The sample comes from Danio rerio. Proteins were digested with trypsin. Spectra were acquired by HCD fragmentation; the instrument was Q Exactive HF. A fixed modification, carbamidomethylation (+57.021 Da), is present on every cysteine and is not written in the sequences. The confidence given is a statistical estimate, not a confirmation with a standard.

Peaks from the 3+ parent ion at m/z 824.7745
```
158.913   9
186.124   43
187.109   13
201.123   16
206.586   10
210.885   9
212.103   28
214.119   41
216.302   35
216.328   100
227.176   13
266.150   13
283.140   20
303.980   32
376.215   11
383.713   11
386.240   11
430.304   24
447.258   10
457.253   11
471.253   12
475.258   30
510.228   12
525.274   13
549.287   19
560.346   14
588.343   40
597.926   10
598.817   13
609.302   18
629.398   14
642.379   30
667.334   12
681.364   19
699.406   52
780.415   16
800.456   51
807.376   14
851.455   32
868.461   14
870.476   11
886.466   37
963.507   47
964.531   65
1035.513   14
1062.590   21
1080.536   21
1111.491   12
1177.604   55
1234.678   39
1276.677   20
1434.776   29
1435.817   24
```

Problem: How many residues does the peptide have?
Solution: The peptide has 23 residues.

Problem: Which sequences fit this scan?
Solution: IITM(+15.99)LPSNPNVVDVYTGPN(+0.98)GILK
How sure: fairly high
Not ruled out: none in contention

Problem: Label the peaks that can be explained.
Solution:
mz,ion
227.176,b2
430.304,y4
457.253,b4-H2O
475.258,b4
510.228,PSNPN internal
560.346,a5
588.343,b5
609.302,PSNPNV internal
642.379,y6
699.406,y7
800.456,y8
868.461,b8-H2O
886.466,b8
963.507,y9
1062.590,y10
1080.536,b10-NH3
1177.604,y11
1276.677,y12